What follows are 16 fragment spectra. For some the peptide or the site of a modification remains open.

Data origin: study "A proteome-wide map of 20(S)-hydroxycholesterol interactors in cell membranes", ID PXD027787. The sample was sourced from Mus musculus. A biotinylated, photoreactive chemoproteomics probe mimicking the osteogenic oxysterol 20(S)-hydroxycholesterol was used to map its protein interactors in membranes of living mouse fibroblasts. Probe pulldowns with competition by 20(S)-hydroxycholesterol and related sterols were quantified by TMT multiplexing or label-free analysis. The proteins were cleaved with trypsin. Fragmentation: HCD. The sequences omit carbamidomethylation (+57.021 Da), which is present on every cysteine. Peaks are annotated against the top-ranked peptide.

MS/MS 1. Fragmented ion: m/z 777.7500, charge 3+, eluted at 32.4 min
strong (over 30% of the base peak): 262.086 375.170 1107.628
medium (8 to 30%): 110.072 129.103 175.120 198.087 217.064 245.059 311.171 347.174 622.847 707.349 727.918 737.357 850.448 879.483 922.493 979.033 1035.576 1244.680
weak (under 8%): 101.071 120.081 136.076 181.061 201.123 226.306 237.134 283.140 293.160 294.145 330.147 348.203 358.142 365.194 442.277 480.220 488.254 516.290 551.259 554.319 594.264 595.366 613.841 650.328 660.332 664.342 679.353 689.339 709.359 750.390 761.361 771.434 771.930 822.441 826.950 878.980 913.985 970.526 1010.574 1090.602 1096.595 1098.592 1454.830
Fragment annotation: 175.12 [y1] | 595.37 [y5] | 1010.57 [y9] | 1107.63 [y10] | 554.32 [y10++] | 1244.68 [y11] | 622.85 [y11++] | 1454.83 [y13] | 727.92 [y13++] | 771.43 [y14++] | 878.98 [y16++] | 922.49 [y17++] | 979.03 [y18++] | 1035.58 [y19++] | 262.09 [b2] | 375.17 [b3] | 488.25 [b4] | 1090.60 [y10-NH3] | 613.84 [y11-H2O++] | 826.95 [y15-NH3++] | 913.99 [y17-NH3++] | 970.53 [y18-NH3++] | 198.09 [b2-CH4SO] | 245.06 [b2-NH3] | 311.17 [b3-CH4SO] | 358.14 [b3-NH3] | 347.17 [a3] | 201.12 [int. LS] | 348.20 [int. PLH] | 101.07 [imm(Q)] | 110.07 [imm(H)]
Interpretation: M(ox)NILSSQSPLHPSTLNAVIHR
Probability correct: 0.90
Other contenders: none

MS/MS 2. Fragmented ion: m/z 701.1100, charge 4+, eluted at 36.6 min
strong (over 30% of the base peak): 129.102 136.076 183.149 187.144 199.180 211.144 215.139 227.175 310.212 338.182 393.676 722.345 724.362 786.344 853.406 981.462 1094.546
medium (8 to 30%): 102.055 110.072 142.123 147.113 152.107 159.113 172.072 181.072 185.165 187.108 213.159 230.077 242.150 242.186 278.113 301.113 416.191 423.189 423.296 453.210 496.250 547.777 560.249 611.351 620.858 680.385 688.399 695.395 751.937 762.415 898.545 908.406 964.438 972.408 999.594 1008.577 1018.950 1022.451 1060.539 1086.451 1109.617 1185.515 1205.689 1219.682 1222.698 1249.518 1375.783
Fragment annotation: 147.11 [y1] | 423.19 [y3] | 560.25 [y4] | 786.34 [y6] | 393.68 [y6++] | 972.41 [y8] | 1086.45 [y9] | 1249.52 [y10] | 1018.95 [y18++] | 215.14 [b2] | 129.10 [y1-H2O] | 496.25 [y4-CH4SO] | 722.35 [y6-CH4SO] | 908.41 [y8-CH4SO] | 1022.45 [y9-CH4SO] | 1185.52 [y10-CH4SO] | 187.14 [a2] | 301.11 [int. NGE] | 310.21 [int. PLV] | 416.19 [int. PFGN] | 423.30 [int. PLVL] | 102.06 [imm(E)] | 110.07 [imm(H)] | 136.08 [imm(Y)]
Interpretation: LTPLVLKPFGNSVSVYNGEPEHM(ox)EK
Probability correct: 0.90
Other contenders: none

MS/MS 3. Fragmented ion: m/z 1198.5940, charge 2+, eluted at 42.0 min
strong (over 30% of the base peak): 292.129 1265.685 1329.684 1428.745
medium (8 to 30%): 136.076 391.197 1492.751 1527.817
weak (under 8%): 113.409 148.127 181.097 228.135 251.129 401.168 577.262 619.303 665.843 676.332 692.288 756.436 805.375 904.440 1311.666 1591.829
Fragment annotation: 1329.68 [y12] | 1492.75 [y13] | 1591.83 [y14] | 292.13 [b2] | 391.20 [b3] | 619.30 [b5] | 676.33 [b6] | 805.38 [b7] | 904.44 [b8] | 756.44 [y7-CH4SO] | 1265.69 [y12-CH4SO] | 1311.67 [y12-H2O] | 1428.75 [y13-CH4SO] | 1527.82 [y14-CH4SO] | 228.14 [int. QV] | 401.17 [int. DGEV] | 136.08 [imm(Y)]
Interpretation: YQVLDGEVYPPSVEQASVLM(ox)R
Probability correct: 0.90
Other contenders: none

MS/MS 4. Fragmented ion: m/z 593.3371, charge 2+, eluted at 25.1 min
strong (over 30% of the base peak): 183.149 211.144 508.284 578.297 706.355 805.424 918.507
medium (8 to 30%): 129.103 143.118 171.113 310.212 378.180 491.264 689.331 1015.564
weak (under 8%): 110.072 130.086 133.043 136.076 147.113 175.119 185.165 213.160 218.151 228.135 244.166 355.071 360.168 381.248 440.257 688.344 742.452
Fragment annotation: 147.11 [y1] | 218.15 [y2] | 378.18 [y3] | 491.26 [y4] | 578.30 [y5] | 706.36 [y6] | 805.42 [y7] | 918.51 [y8] | 1015.56 [y9] | 508.28 [y9++] | 171.11 [b2] | 381.25 [b4] | 129.10 [y1-H2O] | 130.09 [y1-NH3] | 360.17 [y3-H2O] | 688.34 [y6-H2O] | 689.33 [y6-NH3] | 143.12 [a2] | 183.15 [int. PL-CO] | 185.17 [int. LV-CO] | 211.14 [int. PL] | 213.16 [int. LV] | 228.14 [int. VQ] | 310.21 [int. PLV] | 133.04 [imm(C(cam))]
Interpretation: VAPLVQSLCAK
Probability correct: 0.99
Other contenders: none

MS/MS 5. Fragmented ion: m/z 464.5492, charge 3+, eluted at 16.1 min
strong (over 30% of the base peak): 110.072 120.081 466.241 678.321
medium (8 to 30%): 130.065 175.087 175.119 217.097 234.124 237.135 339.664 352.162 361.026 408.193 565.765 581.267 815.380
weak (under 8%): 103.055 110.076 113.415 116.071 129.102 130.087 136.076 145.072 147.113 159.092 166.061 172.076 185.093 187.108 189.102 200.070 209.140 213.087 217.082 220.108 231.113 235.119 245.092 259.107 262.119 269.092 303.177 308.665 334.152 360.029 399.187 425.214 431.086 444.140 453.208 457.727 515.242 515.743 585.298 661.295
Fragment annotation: 175.12 [y1] | 303.18 [y3] | 466.24 [y4] | 581.27 [y5] | 678.32 [y6] | 339.66 [y6++] | 815.38 [y7] | 408.19 [y7++] | 457.73 [y8++] | 515.24 [y9++] | 565.77 [y10++] | 262.12 [b2] | 661.30 [y6-NH3] | 399.19 [y7-H2O++] | 245.09 [b2-NH3] | 234.12 [a2] | 185.09 [int. PD-CO] | 209.14 [int. VH-CO] | 213.09 [int. PD] | 217.08 [int. TD] | 235.12 [int. HP] | 237.14 [int. VH] | 352.16 [int. DVH] | 453.21 [int. TDVH] | 110.07 [imm(H)] | 120.08 [imm(F)] | 136.08 [imm(Y)] | 515.74 [y9++ isotope]
Interpretation: NFTDVHPDYGAR
Probability correct: 0.99
Other contenders: none

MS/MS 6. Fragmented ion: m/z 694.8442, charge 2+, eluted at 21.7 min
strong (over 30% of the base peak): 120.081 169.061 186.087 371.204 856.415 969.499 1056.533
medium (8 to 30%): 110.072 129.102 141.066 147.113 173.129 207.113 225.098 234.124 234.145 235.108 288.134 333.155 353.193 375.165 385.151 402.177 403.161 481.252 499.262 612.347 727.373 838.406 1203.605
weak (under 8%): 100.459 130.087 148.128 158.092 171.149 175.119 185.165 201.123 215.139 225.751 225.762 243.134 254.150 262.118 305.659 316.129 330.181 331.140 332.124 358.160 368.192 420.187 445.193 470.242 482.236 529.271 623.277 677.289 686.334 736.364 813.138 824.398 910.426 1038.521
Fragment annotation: 147.11 [y1] | 234.15 [y2] | 371.20 [y3] | 499.26 [y4] | 612.35 [y5] | 727.37 [y6] | 856.42 [y7] | 969.50 [y8] | 1056.53 [y9] | 1203.61 [y10] | 186.09 [b2] | 333.16 [b3] | 420.19 [b4] | 129.10 [y1-H2O] | 130.09 [y1-NH3] | 353.19 [y3-H2O] | 481.25 [y4-H2O] | 482.24 [y4-NH3] | 838.41 [y7-H2O] | 1038.52 [y9-H2O] | 169.06 [b2-NH3] | 316.13 [b3-NH3] | 402.18 [b4-H2O] | 403.16 [b4-NH3] | 158.09 [a2] | 686.33 [precursor-NH3++] | 173.13 [int. SL-CO] | 201.12 [int. SL] | 207.11 [int. FS-CO] | 215.14 [int. LE-CO] | 225.10 [int. HS] | 234.12 [int. NF-CO] | 235.11 [int. FS] | 243.13 [int. LE] | 262.12 [int. NF] | 358.16 [int. LED] | 445.19 [int. SLED] | 110.07 [imm(H)] | 120.08 [imm(F)]
Interpretation: ANFSLEDIQHSK
Probability correct: 0.99
Other contenders: none

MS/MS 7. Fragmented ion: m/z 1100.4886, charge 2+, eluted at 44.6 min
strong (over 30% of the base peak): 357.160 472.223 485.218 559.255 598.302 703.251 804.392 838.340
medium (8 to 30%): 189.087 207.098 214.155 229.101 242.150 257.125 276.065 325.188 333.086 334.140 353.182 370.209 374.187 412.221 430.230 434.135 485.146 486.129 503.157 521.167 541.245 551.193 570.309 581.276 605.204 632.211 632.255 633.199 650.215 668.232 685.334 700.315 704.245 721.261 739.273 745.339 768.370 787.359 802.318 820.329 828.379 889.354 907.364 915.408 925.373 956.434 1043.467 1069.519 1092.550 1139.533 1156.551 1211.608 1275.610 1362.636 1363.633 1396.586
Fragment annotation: 207.10 [y2] | 804.39 [y7] | 1275.61 [y11] | 1362.64 [y12] | 189.09 [b2] | 521.17 [b5] | 668.23 [b6] | 739.27 [b7] | 838.34 [b8] | 925.37 [b9] | 1396.59 [b13] | 430.23 [y4-H2O] | 787.36 [y7-NH3] | 1211.61 [y11-CH4SO] | 503.16 [b5-H2O] | 721.26 [b7-H2O] | 820.33 [b8-H2O] | 907.36 [b9-H2O] | 325.19 [int. PNL] | 333.09 [int. GCD] | 334.14 [int. DFA] | 357.16 [int. PMQ] | 370.21 [int. QQI] | 412.22 [int. SPNL] | 434.14 [int. TGCD] | 472.22 [int. PNLM(ox)] | 485.22 [int. PMQQ] | 598.30 [int. PMQQI] | 685.33 [int. PMQQIS] | 700.32 [int. PNLM(ox)PM] | 1363.63 [y12 isotope]
Interpretation: STGCDFAVSPNLM(ox)PMQQIST
Probability correct: 0.90
Other contenders: none

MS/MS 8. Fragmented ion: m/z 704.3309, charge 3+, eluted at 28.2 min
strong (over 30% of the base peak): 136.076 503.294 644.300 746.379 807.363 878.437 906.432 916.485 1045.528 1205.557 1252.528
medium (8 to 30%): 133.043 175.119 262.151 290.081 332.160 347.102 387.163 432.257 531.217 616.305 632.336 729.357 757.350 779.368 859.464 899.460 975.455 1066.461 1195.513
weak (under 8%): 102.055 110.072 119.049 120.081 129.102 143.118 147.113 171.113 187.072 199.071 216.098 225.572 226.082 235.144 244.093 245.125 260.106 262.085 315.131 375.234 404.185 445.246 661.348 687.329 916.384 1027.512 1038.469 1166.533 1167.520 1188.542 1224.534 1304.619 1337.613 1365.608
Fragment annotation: 175.12 [y1] | 262.15 [y2] | 375.23 [y3] | 432.26 [y4] | 503.29 [y5] | 632.34 [y6] | 746.38 [y7] | 859.46 [y8] | 916.49 [y9] | 1045.53 [y10] | 1205.56 [y11] | 1304.62 [y12] | 387.16 [b3] | 531.22 [b5] | 644.30 [b6] | 807.36 [b7] | 404.19 [b7++] | 906.43 [b8] | 1066.46 [b9] | 1195.51 [b10] | 1252.53 [b11] | 1365.61 [b12] | 245.13 [y2-NH3] | 729.36 [y7-NH3] | 899.46 [y9-NH3] | 1027.51 [y10-H2O] | 1188.54 [y11-NH3] | 616.31 [a6] | 779.37 [a7] | 878.44 [a8] | 1038.47 [a9] | 1224.53 [a11] | 1337.61 [a12] | 143.12 [int. GI-CO] | 171.11 [int. GI] | 187.07 [int. EG] | 216.10 [int. NE-CO] | 226.08 [int. NE-H2O] | 244.09 [int. NE] | 260.11 [int. VC] | 262.09 [int. CE-CO] | 290.08 [int. CE] | 315.13 [int. NEA] | 347.10 [int. CEG] | 102.06 [imm(E)] | 133.04 [imm(C(cam))] | 136.08 [imm(Y)]
Interpretation: RDDSGIYVCEGINEAGISR
Probability correct: 0.99
Other contenders: none

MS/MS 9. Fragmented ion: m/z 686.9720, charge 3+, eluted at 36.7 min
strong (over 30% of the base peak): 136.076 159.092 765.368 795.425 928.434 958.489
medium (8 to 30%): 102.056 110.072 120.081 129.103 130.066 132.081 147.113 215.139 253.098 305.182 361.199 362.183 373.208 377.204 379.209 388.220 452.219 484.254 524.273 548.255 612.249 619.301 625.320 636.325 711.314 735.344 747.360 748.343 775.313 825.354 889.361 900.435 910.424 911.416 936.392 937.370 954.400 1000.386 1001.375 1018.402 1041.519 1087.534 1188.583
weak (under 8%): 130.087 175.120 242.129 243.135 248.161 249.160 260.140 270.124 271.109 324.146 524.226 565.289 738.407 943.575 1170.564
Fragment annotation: 147.11 [y1] | 248.16 [y2] | 305.18 [y3] | 452.22 [y4] | 612.25 [y5] | 775.31 [y6] | 889.36 [y7] | 1018.40 [y8] | 379.21 [b3] | 565.29 [b4] | 636.33 [b5] | 765.37 [b6] | 928.43 [b7] | 1041.52 [b8] | 1170.56 [b9] | 129.10 [y1-H2O] | 130.09 [y1-NH3] | 388.22 [y4-CH4SO] | 548.26 [y5-CH4SO] | 711.31 [y6-CH4SO] | 825.35 [y7-CH4SO] | 954.40 [y8-CH4SO] | 1000.39 [y8-H2O] | 1001.38 [y8-NH3] | 361.20 [b3-H2O] | 362.18 [b3-NH3] | 619.30 [b5-NH3] | 747.36 [b6-H2O] | 748.34 [b6-NH3] | 910.42 [b7-H2O] | 911.42 [b7-NH3] | 900.44 [a7] | 215.14 [int. IE-CO] | 243.14 [int. IE] | 324.15 [int. HW] | 524.23 [int. HWAE] | 102.06 [imm(E)] | 110.07 [imm(H)] | 136.08 [imm(Y)] | 159.09 [imm(W)]
Interpretation: QLHWAEYIENYCM(ox)GTK
Probability correct: 0.99
Other contenders: none

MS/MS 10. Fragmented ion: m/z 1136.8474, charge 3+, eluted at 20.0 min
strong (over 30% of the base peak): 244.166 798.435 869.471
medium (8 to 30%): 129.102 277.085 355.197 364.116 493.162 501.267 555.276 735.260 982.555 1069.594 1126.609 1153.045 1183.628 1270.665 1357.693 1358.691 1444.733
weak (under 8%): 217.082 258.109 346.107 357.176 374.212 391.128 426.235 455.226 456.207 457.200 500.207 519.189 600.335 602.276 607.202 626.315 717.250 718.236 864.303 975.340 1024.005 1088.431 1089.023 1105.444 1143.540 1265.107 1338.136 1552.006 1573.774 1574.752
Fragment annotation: 244.17 [y2] | 501.27 [y4] | 600.34 [y5] | 798.44 [y7] | 869.47 [y8] | 982.56 [y9] | 1069.59 [y10] | 1126.61 [y11] | 1183.63 [y12] | 1270.67 [y13] | 1357.69 [y14] | 1444.73 [y15] | 1573.77 [y16] | 217.08 [b2] | 364.12 [b3] | 493.16 [b4] | 607.20 [b5] | 735.26 [b6] | 864.30 [b7] | 1105.44 [b9] | 129.10 [y1-H2O] | 355.20 [y3-H2O] | 426.24 [y8-H2O++] | 1143.54 [y22-H2O++] | 346.11 [b3-H2O] | 717.25 [b6-H2O] | 718.24 [b6-NH3] | 975.34 [b8-NH3] | 258.11 [int. QE] | 277.09 [int. EM(ox)] | 357.18 [int. VQE] | 391.13 [int. M(ox)EN] | 500.21 [int. NQEQ] | 519.19 [int. M(ox)ENQ] | 555.28 [int. PTVQE] | 1358.69 [y14 isotope]
Interpretation: SEM(ox)ENQEQIEESKEQESSSGGSLAPTVQEPK
Probability correct: 0.99
Other contenders: none

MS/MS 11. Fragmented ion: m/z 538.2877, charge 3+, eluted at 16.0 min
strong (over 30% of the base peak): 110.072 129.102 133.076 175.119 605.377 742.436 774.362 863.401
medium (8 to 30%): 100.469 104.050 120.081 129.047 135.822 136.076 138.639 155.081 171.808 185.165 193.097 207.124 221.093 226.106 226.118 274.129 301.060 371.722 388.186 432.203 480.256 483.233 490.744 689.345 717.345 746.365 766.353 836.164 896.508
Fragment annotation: 175.12 [y1] | 605.38 [y5] | 742.44 [y6] | 371.72 [y6++] | 896.51 [y8] | 483.23 [b5] | 717.35 [b7] | 774.36 [b8] | 155.08 [a2] | 689.35 [a7] | 746.37 [a8] | 110.07 [imm(H)] | 120.08 [imm(F)]
Interpretation: (pyro)-QASGRPHGPHGLFLR
Probability correct: 0.90
Other contenders: none

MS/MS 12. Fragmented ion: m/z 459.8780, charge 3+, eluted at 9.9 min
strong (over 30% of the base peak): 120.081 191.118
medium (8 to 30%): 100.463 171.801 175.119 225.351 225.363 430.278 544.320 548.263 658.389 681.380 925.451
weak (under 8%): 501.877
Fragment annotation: 175.12 [y1] | 430.28 [y4] | 544.32 [y5] | 681.38 [y6] | 925.45 [y8] | 191.12 [a2] | 120.08 [imm(F)]
Interpretation: AFSM(ox)DEHNAALR
Probability correct: 0.90
Other contenders: none

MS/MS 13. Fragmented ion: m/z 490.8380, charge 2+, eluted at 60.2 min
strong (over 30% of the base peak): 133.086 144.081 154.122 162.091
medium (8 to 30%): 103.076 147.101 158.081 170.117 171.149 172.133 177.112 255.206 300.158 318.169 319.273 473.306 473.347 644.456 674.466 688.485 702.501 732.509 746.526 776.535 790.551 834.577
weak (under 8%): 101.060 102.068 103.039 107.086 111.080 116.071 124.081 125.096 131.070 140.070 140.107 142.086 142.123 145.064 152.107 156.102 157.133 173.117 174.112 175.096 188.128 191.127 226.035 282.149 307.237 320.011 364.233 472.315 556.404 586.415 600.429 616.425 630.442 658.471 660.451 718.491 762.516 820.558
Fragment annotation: no ion series assigned
Interpretation: no confident match

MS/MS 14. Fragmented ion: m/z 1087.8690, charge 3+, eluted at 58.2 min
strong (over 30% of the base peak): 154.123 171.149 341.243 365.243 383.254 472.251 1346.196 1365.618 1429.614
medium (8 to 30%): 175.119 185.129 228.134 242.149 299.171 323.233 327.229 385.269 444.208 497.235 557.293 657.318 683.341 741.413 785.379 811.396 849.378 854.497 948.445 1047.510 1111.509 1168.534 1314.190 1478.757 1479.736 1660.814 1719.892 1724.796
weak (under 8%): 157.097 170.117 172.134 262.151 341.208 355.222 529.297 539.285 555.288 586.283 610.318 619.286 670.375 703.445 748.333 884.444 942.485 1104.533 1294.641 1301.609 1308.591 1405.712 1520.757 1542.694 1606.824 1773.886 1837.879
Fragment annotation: no ion series assigned
Interpretation: unidentified

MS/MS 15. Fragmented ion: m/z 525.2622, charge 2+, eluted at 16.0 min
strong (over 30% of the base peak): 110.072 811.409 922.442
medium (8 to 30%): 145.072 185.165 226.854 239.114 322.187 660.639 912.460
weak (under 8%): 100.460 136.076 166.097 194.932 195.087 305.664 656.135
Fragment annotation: 322.19 [y2] | 811.41 [y6] | 912.46 [y7] | 239.11 [b2] | 110.07 [imm(H)]
Interpretation: HTNFVEFR
Probability correct: 0.75
Other contenders: anything else (prob. 0.25)

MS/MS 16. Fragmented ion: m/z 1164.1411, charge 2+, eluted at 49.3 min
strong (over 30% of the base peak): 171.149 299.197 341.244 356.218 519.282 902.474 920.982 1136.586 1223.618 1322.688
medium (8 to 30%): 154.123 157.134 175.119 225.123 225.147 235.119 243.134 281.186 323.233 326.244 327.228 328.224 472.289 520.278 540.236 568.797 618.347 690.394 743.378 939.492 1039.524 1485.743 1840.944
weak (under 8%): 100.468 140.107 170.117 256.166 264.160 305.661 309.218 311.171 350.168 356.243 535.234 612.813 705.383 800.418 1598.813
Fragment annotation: no ion series assigned
Interpretation: unidentified